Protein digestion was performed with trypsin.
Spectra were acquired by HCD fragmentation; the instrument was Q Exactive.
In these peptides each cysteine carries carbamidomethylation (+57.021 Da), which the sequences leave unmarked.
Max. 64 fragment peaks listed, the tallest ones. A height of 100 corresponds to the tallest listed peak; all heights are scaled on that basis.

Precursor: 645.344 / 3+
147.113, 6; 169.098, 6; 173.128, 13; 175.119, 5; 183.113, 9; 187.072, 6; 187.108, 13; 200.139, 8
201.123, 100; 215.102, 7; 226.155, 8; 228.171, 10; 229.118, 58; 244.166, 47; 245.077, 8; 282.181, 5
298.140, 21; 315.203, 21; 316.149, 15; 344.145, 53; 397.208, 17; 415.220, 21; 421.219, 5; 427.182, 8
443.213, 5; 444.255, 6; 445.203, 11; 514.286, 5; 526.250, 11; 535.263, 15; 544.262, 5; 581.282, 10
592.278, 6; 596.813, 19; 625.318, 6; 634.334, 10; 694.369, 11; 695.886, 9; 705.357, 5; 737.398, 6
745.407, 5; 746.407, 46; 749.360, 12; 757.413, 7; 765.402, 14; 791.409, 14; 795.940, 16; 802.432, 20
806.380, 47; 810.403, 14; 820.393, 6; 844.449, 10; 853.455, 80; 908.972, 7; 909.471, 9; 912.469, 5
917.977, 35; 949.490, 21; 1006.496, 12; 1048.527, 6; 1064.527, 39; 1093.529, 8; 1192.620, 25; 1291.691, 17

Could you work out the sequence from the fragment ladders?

Since the precursor at m/z 645.344 has charge 3+, its neutral mass is 1933.010 Da.

Stepping through the y ions from the C-terminus, beginning from water plus a proton (19.018):
y1 147.113: +128.095 = K
y2 244.166: +97.053 = P
y3 315.203: +71.037 = A
y 745.407: +430.204 = an open gap
y 802.432: +57.025 = G
y 949.490: +147.058 = F
y 1064.527: +115.037 = D
y 1192.620: +128.093 = K
y 1291.691: +99.071 = V
Beyond the last y ion, up to the whole peptide (MH+): 642.33 = an open gap

b series | from N-terminus | start H+ (1.007):
b2 229.118: +228.111 = a gap that fits D + L/I, or E + V, or M + P (order open)
b3 344.145: +115.027 = D
b4 443.213: +99.068 = V
b5 544.262: +101.049 = T

b 544.262 plus y 1291.691 differs from the neutral mass plus two protons by 99.07 = V

So far the sequence reads <228.111>DVTVVKDFG<430.204>APK, with masses in place of the unread parts.

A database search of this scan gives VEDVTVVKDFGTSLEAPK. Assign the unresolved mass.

228.111 = VE (calculated 228.111)
430.204 = TSLE (calculated 430.206)
The whole peptide comes to 1933.004 Da, against 1933.010 measured.

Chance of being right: 99%
Identified fragments:
m/z 147.113: y1
m/z 169.098: int AP
m/z 187.108: int DV-CO
m/z 201.123: a2
m/z 215.102: int DV
m/z 226.155: y2-H2O
m/z 228.171: int VK
m/z 229.118: b2
m/z 244.166: y2
m/z 245.077: int ED
m/z 298.140: int EAP
m/z 315.203: y3
m/z 316.149: a3
m/z 344.145: b3
m/z 415.220: a4
m/z 443.213: b4
m/z 526.250: b5-H2O
m/z 544.262: b5
m/z 596.813: y11++
m/z 625.318: b6-H2O
m/z 695.886: y13++
m/z 737.398: y14-H2O++
m/z 745.407: y7
m/z 746.407: y14++
m/z 795.940: y15++
m/z 802.432: y8
m/z 844.449: y16-H2O++
m/z 853.455: y16++
m/z 908.972: y17-H2O++
m/z 909.471: y17-H2O++ isotope
m/z 917.977: y17++
m/z 949.490: y9
m/z 1064.527: y10
m/z 1192.620: y11
m/z 1291.691: y12